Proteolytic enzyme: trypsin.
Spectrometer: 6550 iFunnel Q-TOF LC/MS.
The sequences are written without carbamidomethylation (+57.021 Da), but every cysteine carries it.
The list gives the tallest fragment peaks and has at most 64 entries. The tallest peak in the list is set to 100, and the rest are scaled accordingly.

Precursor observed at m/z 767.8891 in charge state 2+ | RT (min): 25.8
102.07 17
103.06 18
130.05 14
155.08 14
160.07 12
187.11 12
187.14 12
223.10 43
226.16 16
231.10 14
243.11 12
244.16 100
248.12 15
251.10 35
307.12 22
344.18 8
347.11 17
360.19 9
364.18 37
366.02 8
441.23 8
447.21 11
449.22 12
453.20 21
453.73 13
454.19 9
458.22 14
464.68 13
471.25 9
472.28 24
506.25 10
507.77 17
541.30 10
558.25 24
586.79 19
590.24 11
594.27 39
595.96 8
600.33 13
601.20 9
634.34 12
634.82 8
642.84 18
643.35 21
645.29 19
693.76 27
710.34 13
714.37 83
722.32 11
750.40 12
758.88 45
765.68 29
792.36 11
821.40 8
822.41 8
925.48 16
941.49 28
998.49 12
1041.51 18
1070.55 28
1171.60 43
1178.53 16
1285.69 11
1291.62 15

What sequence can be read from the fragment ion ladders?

The precursor m/z of 767.8891 at charge 2+ translates to a neutral mass of 1533.764 Da.

The y-ion series, read from the C-terminus, with a start of 19.018 (water plus a proton):
y2 244.16: +225.14 = a gap, perhaps K + P
y4 472.28: +228.12 = a gap, perhaps D + L/I, or E + V
y5 600.33: +128.05 = Q
y6 714.37: +114.04 = N
y8 941.49: +227.12 = a gap, perhaps A + R, or L/I + N, or Q + V
y9 1070.55: +129.06 = E
y10 1171.60: +101.05 = T
From the last y ion to the intact peptide (MH+): 363.17 = an unread stretch

Reading the b ions from the N-terminus, with a proton (1.007) as the start:
b2 251.10: +250.09 = a gap, perhaps S + Y
b3 364.18: +113.08 = L/I
b5 594.27: +230.09 = a gap, perhaps E + T, or M + V
b6 722.32: +128.05 = Q
b7 821.40: +99.08 = V
b ion 1178.53: +357.13 = an unread stretch
b ion 1291.62: +113.09 = L/I
Subtracting water and the last b ion from MH+: 225.14 = a gap, perhaps K + P

Joining the ladders at b 1178.53 and y 472.28: 115.03 = D

So far the sequence reads [250.09 Da]LTEQVNQDL[225.14 Da], with masses in place of the unread parts. Mass does not tell L from I, so L stands for either.

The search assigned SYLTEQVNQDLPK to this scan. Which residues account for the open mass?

- SY: calculated 250.095, observed 250.09
- PK: calculated 225.148, observed 225.14
Calculated mass 1533.767 Da; observed 1533.764 Da.

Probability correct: 0.99
Labelled peaks: 244.16 is y2; 472.28 is y4; 600.33 is y5; 714.37 is y6; 941.49 is y8; 471.25 is y8++; 1070.55 is y9; 1171.60 is y10; 642.84 is y11++; 251.10 is b2; 364.18 is b3; 594.27 is b5; 722.32 is b6; 821.40 is b7; 1178.53 is b10; 1291.62 is b11; 634.34 is y11-NH3++; 447.21 is b4-H2O; 223.10 is a2; 758.88 is parent-H2O++; 231.10 is int(TE); 243.11 is int(NQ); 344.18 is int(LTE); 458.22 is int(TEQV); 643.35 is y11++ iso1